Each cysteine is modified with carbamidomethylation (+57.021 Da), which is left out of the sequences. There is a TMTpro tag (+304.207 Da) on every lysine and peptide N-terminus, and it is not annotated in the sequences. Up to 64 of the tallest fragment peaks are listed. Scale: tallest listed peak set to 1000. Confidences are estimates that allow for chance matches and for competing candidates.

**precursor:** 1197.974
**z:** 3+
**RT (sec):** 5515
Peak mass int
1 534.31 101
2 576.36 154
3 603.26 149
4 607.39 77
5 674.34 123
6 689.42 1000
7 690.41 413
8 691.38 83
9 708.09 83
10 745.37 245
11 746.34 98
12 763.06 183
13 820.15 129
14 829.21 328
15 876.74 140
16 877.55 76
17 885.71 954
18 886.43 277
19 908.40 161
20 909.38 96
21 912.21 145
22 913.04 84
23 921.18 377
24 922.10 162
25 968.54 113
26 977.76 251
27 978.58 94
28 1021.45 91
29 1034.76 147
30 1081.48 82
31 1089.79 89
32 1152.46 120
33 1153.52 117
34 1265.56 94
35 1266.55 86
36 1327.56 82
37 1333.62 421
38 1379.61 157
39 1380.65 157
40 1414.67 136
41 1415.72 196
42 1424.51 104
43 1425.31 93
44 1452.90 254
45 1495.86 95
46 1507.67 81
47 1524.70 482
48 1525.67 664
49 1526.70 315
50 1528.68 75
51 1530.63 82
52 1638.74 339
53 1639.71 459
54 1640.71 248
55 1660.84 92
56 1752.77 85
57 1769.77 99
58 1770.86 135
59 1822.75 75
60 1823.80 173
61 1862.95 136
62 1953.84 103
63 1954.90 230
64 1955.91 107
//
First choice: TVAIPSGENQINQIALNPTGTFLYAASGNAVR
Confidence: strong
Formula: C152[13C]7H256N42[15N]2O50 | Calculated mass: 3590.9017 Da | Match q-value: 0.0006 | Protein match: Kinesin-like protein KIF21A (KIF21A, Q7Z4S6) | Protein positions: 1444-1475 | Species: Homo sapiens | Precursor neutral mass: 3590.900 Da
Annotation: 603.26 y(6), 674.34 y(7), 745.37 y(8), 908.40 y(9), 1021.45 y(10), 1524.70 y(15), 763.06 y(15)^2, 1638.74 y(16), 820.15 y(16)^2, 876.74 y(17)^2, 1822.75 y(18), 912.21 y(18)^2, 1089.79 y(21)^2, 576.36 b(3), 689.42 b(4), 1414.67 b(11), 1528.68 b(12), 829.21 b(13)^2, 885.71 b(14)^2, 921.18 b(15)^2, 977.76 b(16)^2, 1034.76 b(17)^2, 1424.51 b(24)^2, 1507.67 y(15)-NH3, 1333.62 b(23)-H2O^2, 968.54 y(19)^2 or b(16)-H2O^2, 690.41 b(4)+i, 746.34 y(8)+i, 909.38 y(9)+i

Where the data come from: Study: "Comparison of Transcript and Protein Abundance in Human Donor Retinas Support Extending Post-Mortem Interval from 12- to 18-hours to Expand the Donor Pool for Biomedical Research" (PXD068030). The specimen is from Homo sapiens. Recorded for this sample: material: retina (macular punch inferior to fovea); mixed in multiplex: post-mortem interval 12 h and 18 h, 7 donors; fraction: high pH fraction 31% acetonitrile. The protein sample was treated with trypsin for digestion. The peptide ions were fragmented by CID; the mass spectrometer was Orbitrap Eclipse. Fragment masses are of low resolution, good to about 0.5 m/z.